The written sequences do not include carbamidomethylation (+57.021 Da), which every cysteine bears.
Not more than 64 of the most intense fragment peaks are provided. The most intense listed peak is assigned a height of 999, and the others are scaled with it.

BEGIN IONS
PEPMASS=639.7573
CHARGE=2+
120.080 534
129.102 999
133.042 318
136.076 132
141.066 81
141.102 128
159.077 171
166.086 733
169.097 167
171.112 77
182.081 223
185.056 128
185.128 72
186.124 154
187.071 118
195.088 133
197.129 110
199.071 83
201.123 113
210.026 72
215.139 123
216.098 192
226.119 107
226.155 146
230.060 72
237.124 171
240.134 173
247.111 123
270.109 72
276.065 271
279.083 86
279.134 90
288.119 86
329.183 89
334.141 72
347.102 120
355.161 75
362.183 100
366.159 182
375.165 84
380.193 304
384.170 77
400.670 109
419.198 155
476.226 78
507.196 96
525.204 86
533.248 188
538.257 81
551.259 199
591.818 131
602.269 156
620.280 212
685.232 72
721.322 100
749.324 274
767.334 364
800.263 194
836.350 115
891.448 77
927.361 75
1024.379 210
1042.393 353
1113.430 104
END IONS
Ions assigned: 120.080 (imm. F); 133.042 (imm. C(cam)); 159.077 (internal DA-CO); 166.086 (y1+); 187.071 (internal DA); 195.088 (internal HG); 215.139 (a2+); 237.124 (y2+); 276.065 (internal CD); 334.141 (y3-H2O+); 347.102 (internal CDA); 362.183 (b3-H2O+); 375.165 (b8-H2O++); 380.193 (b3+); 384.170 (b8++); 476.226 (b5-H2O+); 533.248 (b6-H2O+); 551.259 (b6+); 620.280 (b7-H2O+); 749.324 (b8-H2O+); 767.334 (b8+); 927.361 (b9+); 1024.379 (b10-H2O+); 1042.393 (b10+); 1113.430 (b11+)
Top hit: ELHGGGSECDAF (99%)
Mods: only the fixed ones | Chemical formula: C52H75N15O21S | Theoretical neutral mass: 1277.4983 Da | Error: +1.4 ppm | Intensity explained: 50% | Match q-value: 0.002 | Protein: Nuclear pore complex protein Nup85 (npp-2, Q22078) | Species: Caenorhabditis elegans | Neutral mass: 1277.500 Da | Order taken from the database: E1-H3, S7-E8

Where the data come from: Organism(s): Caenorhabditis elegans. Sample conditions: strain: syp-4::ha(ie29); gfp::cosa-1(meIs8); genotype: HA-tagged SYP-4, GFP-tagged COSA-1; material: meiotic nuclei from germline; time: young adult (48 hours after L1); medium: peptone-enriched nematode growth medium with E. coli OP50; treatment: bait: anti-HA antibody (SYP-4::HA); extract: anti-HA immunoprecipitation, in-gel digestion. Digestion enzyme: chymotrypsin.